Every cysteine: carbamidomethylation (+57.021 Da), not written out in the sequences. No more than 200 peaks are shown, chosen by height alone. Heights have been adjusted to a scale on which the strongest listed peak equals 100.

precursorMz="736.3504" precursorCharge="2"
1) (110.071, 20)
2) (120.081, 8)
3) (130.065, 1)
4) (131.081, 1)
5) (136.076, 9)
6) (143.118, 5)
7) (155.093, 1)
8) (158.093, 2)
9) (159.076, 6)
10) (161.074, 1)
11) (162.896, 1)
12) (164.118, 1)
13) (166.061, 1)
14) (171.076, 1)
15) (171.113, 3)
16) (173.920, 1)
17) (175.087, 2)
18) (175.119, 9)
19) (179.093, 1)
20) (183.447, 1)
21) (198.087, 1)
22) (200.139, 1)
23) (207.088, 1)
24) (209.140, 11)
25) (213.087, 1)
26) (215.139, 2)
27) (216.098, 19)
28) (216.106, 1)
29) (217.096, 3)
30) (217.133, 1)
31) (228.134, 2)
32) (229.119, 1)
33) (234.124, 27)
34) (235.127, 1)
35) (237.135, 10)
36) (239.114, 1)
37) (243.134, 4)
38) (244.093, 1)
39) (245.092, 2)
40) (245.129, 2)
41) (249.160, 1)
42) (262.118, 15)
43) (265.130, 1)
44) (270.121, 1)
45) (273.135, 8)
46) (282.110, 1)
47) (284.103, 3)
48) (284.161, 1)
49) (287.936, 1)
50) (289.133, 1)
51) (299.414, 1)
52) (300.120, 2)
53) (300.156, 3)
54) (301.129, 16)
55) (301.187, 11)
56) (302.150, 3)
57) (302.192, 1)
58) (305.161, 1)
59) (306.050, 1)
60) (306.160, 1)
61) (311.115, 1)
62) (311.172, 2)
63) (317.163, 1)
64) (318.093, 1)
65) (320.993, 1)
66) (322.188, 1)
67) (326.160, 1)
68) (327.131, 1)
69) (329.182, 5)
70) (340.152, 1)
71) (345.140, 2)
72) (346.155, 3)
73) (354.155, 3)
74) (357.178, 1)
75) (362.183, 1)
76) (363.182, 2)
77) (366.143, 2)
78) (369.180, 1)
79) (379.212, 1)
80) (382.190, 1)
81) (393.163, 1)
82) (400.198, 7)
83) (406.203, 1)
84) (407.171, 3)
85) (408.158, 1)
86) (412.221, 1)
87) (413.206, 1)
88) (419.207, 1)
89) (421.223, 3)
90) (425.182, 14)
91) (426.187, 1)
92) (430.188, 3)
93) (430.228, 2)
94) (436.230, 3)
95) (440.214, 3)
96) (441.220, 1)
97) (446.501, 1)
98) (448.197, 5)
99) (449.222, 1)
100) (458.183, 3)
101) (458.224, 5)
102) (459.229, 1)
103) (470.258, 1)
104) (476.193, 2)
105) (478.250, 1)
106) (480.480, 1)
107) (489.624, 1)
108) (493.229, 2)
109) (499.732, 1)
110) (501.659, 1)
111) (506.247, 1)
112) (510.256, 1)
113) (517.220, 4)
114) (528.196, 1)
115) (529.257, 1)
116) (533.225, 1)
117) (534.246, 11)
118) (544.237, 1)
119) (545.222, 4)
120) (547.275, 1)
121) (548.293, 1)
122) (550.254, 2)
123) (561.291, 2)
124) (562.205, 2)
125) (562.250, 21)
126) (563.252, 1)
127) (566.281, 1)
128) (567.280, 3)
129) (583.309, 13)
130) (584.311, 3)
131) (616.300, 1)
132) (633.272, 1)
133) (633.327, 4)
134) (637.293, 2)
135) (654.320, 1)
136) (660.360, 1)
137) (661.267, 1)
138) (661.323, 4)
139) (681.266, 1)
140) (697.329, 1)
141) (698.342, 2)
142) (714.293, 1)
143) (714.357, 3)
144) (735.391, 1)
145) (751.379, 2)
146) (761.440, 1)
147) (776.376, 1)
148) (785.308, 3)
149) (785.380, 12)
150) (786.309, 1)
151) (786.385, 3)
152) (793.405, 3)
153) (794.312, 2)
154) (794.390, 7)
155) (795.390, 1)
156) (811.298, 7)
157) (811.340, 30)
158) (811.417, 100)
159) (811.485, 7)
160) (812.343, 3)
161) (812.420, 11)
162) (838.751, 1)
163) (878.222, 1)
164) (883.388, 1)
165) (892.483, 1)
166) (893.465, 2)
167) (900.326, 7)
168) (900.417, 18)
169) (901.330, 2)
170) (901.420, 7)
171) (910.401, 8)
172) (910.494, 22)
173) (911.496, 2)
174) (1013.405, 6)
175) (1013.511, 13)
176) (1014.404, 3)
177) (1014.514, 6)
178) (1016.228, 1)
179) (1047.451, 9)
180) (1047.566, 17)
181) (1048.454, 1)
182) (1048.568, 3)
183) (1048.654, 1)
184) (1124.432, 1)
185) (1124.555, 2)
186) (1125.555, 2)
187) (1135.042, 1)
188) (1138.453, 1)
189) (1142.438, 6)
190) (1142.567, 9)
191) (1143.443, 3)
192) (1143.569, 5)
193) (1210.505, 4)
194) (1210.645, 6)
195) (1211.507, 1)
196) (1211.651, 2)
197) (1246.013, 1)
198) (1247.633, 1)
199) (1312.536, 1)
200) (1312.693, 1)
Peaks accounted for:
175.119  y1
306.160  y2
363.182  y3
510.256  y4
567.280  y5
406.203  y7²⁺
262.118  b2
425.182  b3
562.250  b4
158.093  y1-NH3
289.133  y2-NH3
346.155  y3-NH3
493.229  y4-NH3
550.254  y5-NH3
245.092  b2-NH3
407.171  b3-H2O
408.158  b3-NH3
544.237  b4-H2O
545.222  b4-NH3
234.124  a2
534.246  a4
302.150  internal-PFG
393.163  internal-GFGM
400.198  internal-YHV
448.197  internal-FYH
449.222  internal-PFGF
110.071  imm H
120.081  imm F
136.076  imm Y
235.127  a2 iso1
426.187  b3 iso1
563.252  b4 iso1
Best match: NFYHVPFGFGMR (99%)
PTMs: none; Error: -0.3 ppm; Matched intensity: 23%; Bonds covered: 9 of 11; Taxon: Homo sapiens; Precursor neutral mass: 1470.686 Da; Order not fixed by the main ion series: N1-F2, P6-F7

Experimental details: The sample was prepared from Homo sapiens. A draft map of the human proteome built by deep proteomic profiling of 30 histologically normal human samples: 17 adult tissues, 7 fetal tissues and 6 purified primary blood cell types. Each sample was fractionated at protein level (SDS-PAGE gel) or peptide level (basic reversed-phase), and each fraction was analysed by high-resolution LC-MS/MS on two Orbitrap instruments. Sample details: clinical group: histologically normal; time: adult; material: adrenal gland; extract: SDS-PAGE gel protein fractionation; method: gel fractionation, LTQ Orbitrap Elite; fraction: 14. Enzyme: trypsin. The technique used to fragment the peptides was HCD.